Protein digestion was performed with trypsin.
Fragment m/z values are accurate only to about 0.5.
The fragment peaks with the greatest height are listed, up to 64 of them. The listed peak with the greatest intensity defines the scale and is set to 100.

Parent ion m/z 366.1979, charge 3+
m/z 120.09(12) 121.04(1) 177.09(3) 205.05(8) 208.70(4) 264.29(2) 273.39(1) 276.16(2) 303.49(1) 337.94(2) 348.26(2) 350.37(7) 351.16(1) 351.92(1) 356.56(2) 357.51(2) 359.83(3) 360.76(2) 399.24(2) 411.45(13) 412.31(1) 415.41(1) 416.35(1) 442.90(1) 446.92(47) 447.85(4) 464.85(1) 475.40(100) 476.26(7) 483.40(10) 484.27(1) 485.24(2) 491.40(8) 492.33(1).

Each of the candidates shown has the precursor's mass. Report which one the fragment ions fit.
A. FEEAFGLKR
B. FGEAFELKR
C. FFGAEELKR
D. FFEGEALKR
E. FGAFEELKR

Select E (FGAFEELKR). Matching the b and y ions to the spectrum gives 4 for A, 7 for B, 7 for C, 4 for D and 10 for E.

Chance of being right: 0.99
Peak annotations:
imm(F) 120.09
a2 177.09
b2 205.05
y3 2+ 208.70
y4-H2O 2+ 264.29
y6 2+ 411.45
y7 2+ 446.92
y8 2+ 475.40